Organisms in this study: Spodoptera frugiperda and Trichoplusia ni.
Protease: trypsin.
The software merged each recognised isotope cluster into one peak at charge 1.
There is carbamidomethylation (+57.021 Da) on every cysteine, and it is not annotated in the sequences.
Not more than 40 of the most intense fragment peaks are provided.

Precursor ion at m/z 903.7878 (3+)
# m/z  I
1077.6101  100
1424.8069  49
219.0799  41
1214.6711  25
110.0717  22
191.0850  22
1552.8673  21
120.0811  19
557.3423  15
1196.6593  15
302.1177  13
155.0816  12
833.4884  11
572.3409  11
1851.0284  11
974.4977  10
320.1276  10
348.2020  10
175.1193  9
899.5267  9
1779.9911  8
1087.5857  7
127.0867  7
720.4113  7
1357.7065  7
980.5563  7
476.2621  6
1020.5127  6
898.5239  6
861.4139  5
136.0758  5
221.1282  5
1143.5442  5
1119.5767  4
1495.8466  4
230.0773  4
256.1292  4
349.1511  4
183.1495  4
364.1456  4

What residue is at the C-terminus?
It is arginine (R).

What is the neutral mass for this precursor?
Take the m/z, subtract 1.00728, multiply what remains by 3, and you get 2708.342 Da.

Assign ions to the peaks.
175.1193 (y1 +R); 557.3423 (y5); 720.4113 (y6 +Y); 833.4884 (y7 +L); 980.5563 (y8 +F); 1077.6101 (y9 +P); 1214.6711 (y10 +H); 1424.8069 (y12 +PI); 1495.8466 (y13 +A); 1552.8673 (y14 +G); 1779.9911 (y16 +NI); 1851.0284 (y17 +A); 219.0799 (b2 +M[Oxidation]A); 320.1276 (b3 +T); 1196.6593 (y10-H2O); 155.0816 (b2-CH4SO); 256.1292 (b3-CH4SO); 302.1177 (b3-H2O); 191.0850 (a2); 230.0773 (int(DN)); 348.2020 (int(PIH)); 349.1511 (int(NYA)); 110.0717 (H immonium); 120.0811 (F immonium); 136.0758 (Y immonium)

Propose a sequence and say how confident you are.
* M[Oxidation]ATFDNYANIGAPIHPFLYPALTR [0.99]

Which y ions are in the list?
y1, y5, y6, y7, y8, y9, y10, y12, y13, y14, y16 and y17.

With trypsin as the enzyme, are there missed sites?
Count: 0.

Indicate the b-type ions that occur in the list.
b2 and b3.